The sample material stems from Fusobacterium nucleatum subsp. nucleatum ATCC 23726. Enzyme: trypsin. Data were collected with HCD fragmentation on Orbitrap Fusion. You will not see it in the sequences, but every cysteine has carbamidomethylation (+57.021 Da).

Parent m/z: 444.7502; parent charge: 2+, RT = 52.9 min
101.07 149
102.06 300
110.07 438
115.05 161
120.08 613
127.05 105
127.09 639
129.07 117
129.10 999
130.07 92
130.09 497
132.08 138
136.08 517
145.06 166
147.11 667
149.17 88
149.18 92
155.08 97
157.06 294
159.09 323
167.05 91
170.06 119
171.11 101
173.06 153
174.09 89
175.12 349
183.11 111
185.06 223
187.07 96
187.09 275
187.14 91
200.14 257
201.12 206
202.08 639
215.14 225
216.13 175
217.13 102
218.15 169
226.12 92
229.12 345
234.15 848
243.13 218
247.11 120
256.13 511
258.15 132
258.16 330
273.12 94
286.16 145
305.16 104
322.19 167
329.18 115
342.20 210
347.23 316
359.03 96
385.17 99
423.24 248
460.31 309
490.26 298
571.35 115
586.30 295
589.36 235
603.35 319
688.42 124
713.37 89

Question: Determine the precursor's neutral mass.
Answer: Multiplying (m/z − 1.00728) by 2 gives a neutral mass of 887.486 Da.

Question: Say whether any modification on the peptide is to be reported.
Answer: No, there is none to report.

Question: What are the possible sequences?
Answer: VWLGSQAK
Conf.: 98%
Other possibilities: nothing close

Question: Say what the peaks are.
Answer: immonium Q = 101.07, y1-H2O = 129.10, y1-NH3 = 130.09, y1 = 147.11, immonium W = 159.09, y2-H2O = 200.14, y2-NH3 = 201.12, y2 = 218.15, a2 = 258.16, b2 = 286.16, y3-NH3 = 329.18, y5 = 490.26, y6 = 603.35
Probable co-eluting peptide: SNVELLSK, charge 2, m/z 445.25; its peaks: b2 = 202.08, y2 = 234.15, y3 = 347.23, y4 = 460.31, y5 = 589.36, y6 = 688.42